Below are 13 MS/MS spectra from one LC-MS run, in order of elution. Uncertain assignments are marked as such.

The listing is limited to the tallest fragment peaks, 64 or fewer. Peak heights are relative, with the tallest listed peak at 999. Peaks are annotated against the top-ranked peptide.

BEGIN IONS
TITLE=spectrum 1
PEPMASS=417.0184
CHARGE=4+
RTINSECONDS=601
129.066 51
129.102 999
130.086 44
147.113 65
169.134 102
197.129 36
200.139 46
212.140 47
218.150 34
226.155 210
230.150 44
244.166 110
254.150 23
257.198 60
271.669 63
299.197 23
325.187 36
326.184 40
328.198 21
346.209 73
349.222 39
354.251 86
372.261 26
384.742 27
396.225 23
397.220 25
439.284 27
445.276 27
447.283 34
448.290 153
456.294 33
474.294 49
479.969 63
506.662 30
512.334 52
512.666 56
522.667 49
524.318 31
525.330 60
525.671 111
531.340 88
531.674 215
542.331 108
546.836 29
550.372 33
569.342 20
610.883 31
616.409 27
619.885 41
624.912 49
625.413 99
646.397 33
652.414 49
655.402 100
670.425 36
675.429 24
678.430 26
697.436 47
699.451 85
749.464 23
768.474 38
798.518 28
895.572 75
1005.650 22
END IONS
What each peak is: nothing assigned
Candidates: none found

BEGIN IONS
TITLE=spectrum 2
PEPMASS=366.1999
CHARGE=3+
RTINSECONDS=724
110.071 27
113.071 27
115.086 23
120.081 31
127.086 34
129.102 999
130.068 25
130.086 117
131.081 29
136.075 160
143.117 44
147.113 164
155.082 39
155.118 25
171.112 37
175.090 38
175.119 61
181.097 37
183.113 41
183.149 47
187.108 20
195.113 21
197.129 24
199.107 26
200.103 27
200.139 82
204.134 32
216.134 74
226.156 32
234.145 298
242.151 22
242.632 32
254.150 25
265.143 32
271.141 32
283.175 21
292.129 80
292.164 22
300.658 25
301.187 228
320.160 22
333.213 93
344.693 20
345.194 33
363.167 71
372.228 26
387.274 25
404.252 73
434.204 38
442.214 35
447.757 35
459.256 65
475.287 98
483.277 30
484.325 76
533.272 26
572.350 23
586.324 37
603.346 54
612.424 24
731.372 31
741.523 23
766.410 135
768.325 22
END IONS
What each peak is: {"147.113": "y1", "234.145": "y2", "333.213": "y3", "404.252": "y4", "475.287": "y5", "603.346": "y6", "766.410": "y7", "447.757": "y8^2", "483.277": "y9^2", "129.102": "y1-H2O", "130.086": "y1-NH3", "216.134": "y2-H2O", "586.324": "y6-NH3", "175.090": "a2", "242.151": "AAV internal", "271.141": "QAA internal", "363.167": "YQA internal", "434.204": "YQAA internal", "136.075": "immonium Y"}
Candidates:
1. MAKYQAAVSK 99%
Modified residues: none | Elemental formula: C48H81N13O14S | Share of listed intensity explained: 60% | Bond coverage: 9 of 9 | Taxon: Homo sapiens | Residues the ladder does not order: none

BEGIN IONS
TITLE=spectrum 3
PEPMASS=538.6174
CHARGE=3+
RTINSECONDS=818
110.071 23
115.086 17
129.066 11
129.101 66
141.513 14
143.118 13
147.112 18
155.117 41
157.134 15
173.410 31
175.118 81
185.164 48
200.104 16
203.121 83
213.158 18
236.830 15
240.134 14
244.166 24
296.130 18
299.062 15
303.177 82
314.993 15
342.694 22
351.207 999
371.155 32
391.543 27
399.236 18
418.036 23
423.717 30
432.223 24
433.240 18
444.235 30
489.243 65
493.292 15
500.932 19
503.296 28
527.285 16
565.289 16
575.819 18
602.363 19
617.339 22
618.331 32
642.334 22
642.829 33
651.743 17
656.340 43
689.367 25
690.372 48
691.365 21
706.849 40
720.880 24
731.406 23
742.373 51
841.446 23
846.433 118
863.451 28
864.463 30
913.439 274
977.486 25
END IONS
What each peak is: {"175.118": "y1", "303.177": "y2", "432.223": "y3", "351.207": "y5^2", "444.235": "y7^2", "913.439": "b8", "656.340": "b11^2", "342.694": "y5-NH3^2", "642.334": "y10-H2O^2", "642.829": "y10-NH3^2", "706.849": "y11-NH3^2", "742.373": "y12-NH3^2", "157.134": "a2", "200.104": "AQ internal", "399.236": "LRE internal"}
Candidates:
1. LAQEREADLREQR 90%
Modified residues: none | Elemental formula: C65H112N24O24 | Share of listed intensity explained: 58% | Bond coverage: 5 of 12 | Taxon: Homo sapiens | Residues the ladder does not order: L1-E6, A7-D8, L9-R10

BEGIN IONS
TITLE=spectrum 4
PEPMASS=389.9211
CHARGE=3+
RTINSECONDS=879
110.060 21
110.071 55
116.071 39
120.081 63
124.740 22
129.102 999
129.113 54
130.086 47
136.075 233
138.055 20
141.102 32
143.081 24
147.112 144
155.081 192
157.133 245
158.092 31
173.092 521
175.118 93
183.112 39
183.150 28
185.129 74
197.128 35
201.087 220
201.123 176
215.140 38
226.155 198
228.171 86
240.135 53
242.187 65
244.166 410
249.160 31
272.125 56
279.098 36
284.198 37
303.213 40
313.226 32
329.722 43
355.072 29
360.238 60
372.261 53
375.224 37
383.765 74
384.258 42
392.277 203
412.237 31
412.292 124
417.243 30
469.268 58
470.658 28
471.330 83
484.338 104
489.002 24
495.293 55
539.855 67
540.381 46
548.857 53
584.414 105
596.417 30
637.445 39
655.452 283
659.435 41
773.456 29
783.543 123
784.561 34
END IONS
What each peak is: {"147.112": "y1", "244.166": "y2", "372.261": "y3", "471.330": "y4", "584.414": "y5", "655.452": "y6", "783.543": "y7", "392.277": "y7^2", "484.338": "y9^2", "548.857": "y10^2", "201.087": "b2", "272.125": "b3", "129.102": "y1-H2O", "130.086": "y1-NH3", "226.155": "y2-H2O", "284.198": "y5-NH3^2", "383.765": "y7-NH3^2", "539.855": "y10-H2O^2", "495.293": "b5-H2O", "173.092": "a2", "157.133": "AI-CO internal", "185.129": "AI internal", "228.171": "VK internal", "242.187": "IK internal", "313.226": "AIK internal", "384.258": "AIKA internal", "412.292": "KALV internal"}
Candidates:
1. AEAIKALVKPK 99%
Modified residues: none | Elemental formula: C54H98N14O14 | Share of listed intensity explained: 70% | Bond coverage: 10 of 10 | Taxon: Homo sapiens | Residues the ladder does not order: none

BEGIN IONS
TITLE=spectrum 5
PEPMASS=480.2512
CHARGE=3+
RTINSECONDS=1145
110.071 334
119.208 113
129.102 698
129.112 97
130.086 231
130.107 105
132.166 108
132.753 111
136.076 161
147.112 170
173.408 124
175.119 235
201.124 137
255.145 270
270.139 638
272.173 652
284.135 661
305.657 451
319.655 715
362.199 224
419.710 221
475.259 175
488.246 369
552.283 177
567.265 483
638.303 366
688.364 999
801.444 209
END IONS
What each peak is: {"175.119": "y1", "272.173": "y2", "488.246": "y4", "688.364": "y6", "801.444": "y7", "567.265": "b5", "284.135": "b5^2", "638.303": "b6", "319.655": "b6^2", "419.710": "b8^2", "255.145": "y2-NH3", "201.124": "IS internal", "110.071": "immonium H"}
Candidates:
1. SARDHAISLSEPR 99%
Modified residues: none | Elemental formula: C59H99N21O21 | Share of listed intensity explained: 61% | Bond coverage: 7 of 12 | Taxon: Homo sapiens | Residues the ladder does not order: S1-H5, S10-E11

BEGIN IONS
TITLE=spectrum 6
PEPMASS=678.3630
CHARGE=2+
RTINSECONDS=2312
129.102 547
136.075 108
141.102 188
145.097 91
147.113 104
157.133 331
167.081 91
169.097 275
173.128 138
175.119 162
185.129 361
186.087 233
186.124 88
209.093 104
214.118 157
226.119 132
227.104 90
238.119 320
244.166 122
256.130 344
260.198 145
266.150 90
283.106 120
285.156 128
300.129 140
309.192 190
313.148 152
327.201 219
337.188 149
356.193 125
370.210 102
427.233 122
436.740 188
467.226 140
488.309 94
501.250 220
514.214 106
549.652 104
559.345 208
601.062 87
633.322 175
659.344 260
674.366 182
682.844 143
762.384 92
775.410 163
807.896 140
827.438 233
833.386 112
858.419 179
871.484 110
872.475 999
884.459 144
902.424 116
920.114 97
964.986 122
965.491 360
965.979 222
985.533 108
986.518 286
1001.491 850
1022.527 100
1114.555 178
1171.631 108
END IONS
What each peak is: {"175.119": "y1", "659.344": "y7", "872.475": "y9", "436.740": "y9^2", "186.087": "b3", "356.193": "b5", "427.233": "b6"}
Candidates:
1. GGAAVAGGRPTGASAR 35%

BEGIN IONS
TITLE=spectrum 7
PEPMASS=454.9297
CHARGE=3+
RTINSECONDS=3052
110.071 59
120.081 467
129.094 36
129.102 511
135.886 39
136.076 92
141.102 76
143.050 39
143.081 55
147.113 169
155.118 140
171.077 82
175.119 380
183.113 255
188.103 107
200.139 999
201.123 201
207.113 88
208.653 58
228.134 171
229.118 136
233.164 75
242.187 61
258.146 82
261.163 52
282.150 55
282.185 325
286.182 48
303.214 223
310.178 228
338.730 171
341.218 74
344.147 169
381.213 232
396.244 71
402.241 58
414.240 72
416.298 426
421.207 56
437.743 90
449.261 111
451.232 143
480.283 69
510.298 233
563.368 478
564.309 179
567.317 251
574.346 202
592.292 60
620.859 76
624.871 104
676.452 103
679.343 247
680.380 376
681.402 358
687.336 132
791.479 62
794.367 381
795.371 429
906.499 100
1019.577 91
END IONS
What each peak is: {"175.119": "y1", "303.214": "y2", "416.298": "y3", "208.653": "y3^2", "563.368": "y4", "282.185": "y4^2", "676.452": "y5", "338.730": "y5^2", "791.479": "y6", "396.244": "y6^2", "906.499": "y7", "510.298": "y8^2", "574.346": "y9^2", "624.871": "y10^2", "687.336": "b6", "200.139": "y3-NH3^2", "188.103": "a2", "201.123": "LD-CO internal", "229.118": "LD internal", "242.187": "KL internal", "344.147": "LDD internal", "120.081": "immonium F"}
Candidates:
1. NTKLDDLFLKR 99%
Modified residues: none | Elemental formula: C61H103N17O18 | Share of listed intensity explained: 48% | Bond coverage: 10 of 10 | Taxon: Homo sapiens | Residues the ladder does not order: none

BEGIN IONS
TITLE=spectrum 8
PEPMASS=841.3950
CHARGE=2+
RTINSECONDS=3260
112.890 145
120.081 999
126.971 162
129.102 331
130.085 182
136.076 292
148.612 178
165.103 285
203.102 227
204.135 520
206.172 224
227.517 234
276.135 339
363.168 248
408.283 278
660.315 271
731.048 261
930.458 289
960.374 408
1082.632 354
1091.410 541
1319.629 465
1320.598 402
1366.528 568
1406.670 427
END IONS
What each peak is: {"930.458": "y7", "1319.629": "y10", "660.315": "y10^2", "1406.670": "y11", "276.135": "b2", "363.168": "b3", "120.081": "immonium F", "136.076": "immonium Y"}
Candidates:
1. FQSPYEEQLEQQR 90%
Modified residues: none | Elemental formula: C73H108N20O26 | Share of listed intensity explained: 39% | Bond coverage: 3 of 12 | Taxon: Homo sapiens | Residues the ladder does not order: F1-Q2, P4-E6, E7-R13

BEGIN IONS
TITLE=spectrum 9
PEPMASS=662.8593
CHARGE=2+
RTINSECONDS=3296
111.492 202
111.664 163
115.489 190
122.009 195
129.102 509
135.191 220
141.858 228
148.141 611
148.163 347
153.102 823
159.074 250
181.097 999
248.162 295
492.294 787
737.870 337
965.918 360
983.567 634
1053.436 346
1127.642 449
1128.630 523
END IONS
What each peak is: nothing assigned
Candidates: unidentified

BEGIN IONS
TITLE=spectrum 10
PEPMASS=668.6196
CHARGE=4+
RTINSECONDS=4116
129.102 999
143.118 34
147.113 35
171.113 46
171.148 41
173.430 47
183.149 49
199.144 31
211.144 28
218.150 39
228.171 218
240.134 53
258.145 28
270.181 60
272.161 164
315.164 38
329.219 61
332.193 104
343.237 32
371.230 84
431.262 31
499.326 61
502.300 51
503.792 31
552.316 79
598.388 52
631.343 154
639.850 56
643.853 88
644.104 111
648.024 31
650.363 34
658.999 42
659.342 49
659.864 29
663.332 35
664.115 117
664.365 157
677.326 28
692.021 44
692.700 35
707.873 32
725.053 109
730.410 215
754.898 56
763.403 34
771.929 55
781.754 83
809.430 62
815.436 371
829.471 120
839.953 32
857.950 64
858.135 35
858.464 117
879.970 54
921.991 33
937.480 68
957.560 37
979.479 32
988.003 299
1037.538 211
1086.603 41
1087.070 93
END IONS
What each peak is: {"147.113": "y1", "332.193": "y4", "730.410": "y8", "829.471": "y9", "272.161": "b3", "921.991": "b16^2", "648.024": "b17^3", "129.102": "y1-H2O", "258.145": "y3-NH3", "315.164": "y4-NH3", "664.115": "parent-H2O^4", "664.365": "parent-NH3^4"}
Candidates:
1. ALSHPAWPEEKNKQILVLGLDGAGK 75%

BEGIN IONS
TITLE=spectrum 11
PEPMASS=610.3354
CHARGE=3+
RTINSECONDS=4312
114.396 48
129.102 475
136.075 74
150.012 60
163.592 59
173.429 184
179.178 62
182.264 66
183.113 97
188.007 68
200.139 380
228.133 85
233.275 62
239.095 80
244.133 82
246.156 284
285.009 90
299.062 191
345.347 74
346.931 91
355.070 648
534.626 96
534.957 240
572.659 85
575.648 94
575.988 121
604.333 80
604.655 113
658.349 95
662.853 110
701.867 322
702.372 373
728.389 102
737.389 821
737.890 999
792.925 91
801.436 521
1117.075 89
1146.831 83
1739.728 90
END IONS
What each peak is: {"246.156": "y2", "658.349": "y11^2", "701.867": "y12^2", "737.389": "y13^2", "801.436": "y14^2", "534.626": "y14^3", "228.133": "b2", "728.389": "y13-H2O^2", "792.925": "y14-NH3^2", "200.139": "a2", "604.333": "parent-H2O^3", "604.655": "parent-NH3^3", "702.372": "y12^2 isotope", "737.890": "y13^2 isotope"}
Candidates:
1. NLKASLENSLREVEAR 90%
Modified residues: none | Elemental formula: C76H133N25O27 | Share of listed intensity explained: 56% | Bond coverage: 5 of 15 | Taxon: Homo sapiens | Residues the ladder does not order: N1-L2, L6-E14, A15-R16

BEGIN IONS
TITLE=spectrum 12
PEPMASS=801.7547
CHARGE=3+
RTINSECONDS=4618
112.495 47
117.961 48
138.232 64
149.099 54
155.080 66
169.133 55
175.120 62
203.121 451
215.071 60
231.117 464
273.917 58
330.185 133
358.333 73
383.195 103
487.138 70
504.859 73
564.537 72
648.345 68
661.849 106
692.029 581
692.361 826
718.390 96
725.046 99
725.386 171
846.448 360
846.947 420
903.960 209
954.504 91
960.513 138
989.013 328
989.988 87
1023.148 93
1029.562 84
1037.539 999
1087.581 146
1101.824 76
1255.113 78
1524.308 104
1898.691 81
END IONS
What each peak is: {"175.120": "y1", "954.504": "y8", "661.849": "y11^2", "718.390": "y12^2", "846.448": "y15^2", "903.960": "y16^2", "960.513": "y17^2", "989.013": "y18^2", "1037.539": "y19^2", "692.029": "y19^3", "231.117": "b2", "330.185": "b3", "725.386": "b14^2", "203.121": "a2", "383.195": "PGLD internal", "692.361": "y19^3 isotope", "846.947": "y15^2 isotope"}
Candidates:
1. MVVPGLDGAQIPRDPSQQELPR 90%
Modified residues: none | Elemental formula: C103H171N31O33S | Share of listed intensity explained: 77% | Bond coverage: 10 of 21 | Taxon: Homo sapiens | Residues the ladder does not order: M1-V2, G8-Q10, P12-D14, P15-P21

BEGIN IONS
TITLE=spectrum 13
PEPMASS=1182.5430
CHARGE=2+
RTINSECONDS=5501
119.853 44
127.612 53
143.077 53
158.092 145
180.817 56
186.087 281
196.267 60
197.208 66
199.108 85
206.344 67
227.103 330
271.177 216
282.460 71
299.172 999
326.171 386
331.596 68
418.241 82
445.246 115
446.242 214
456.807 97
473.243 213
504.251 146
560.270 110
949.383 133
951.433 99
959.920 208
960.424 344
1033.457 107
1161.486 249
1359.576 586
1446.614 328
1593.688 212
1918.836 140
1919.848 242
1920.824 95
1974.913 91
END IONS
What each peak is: {"504.251": "y4", "949.383": "y8", "1161.486": "y10", "1359.576": "y12", "1446.614": "y13", "1593.688": "y14", "1918.836": "y17", "959.920": "y17^2", "1033.457": "y18^2", "186.087": "b2", "299.172": "b3", "446.242": "b4", "158.092": "a2", "271.177": "a3", "418.241": "a4", "199.108": "PT internal", "227.103": "PE internal", "326.171": "PEV internal", "560.270": "PEVFS internal", "960.424": "y17^2 isotope", "1919.848": "y17 isotope"}
Candidates:
1. NALFPEVFSPTPDENSDQNSR 90%
Modified residues: none | Elemental formula: C101H150N28O38 | Share of listed intensity explained: 82% | Bond coverage: 9 of 20 | Taxon: Homo sapiens | Residues the ladder does not order: N1-A2, P5-V7, P10-T11, P12-D13, E14-D17, Q18-R21

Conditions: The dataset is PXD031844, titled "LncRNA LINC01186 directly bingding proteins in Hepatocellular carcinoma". The sample material stems from Homo sapiens. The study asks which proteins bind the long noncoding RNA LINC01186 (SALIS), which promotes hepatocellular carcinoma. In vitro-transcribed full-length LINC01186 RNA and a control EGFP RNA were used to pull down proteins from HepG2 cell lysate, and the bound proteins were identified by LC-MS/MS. Conditions of this sample: strain: HepG2; material: cell lysate; extract: RNA pulldown, in-gel tryptic digest. The peptides result from digestion with trypsin. Mass spectrometer Orbitrap Fusion, fragmentation HCD.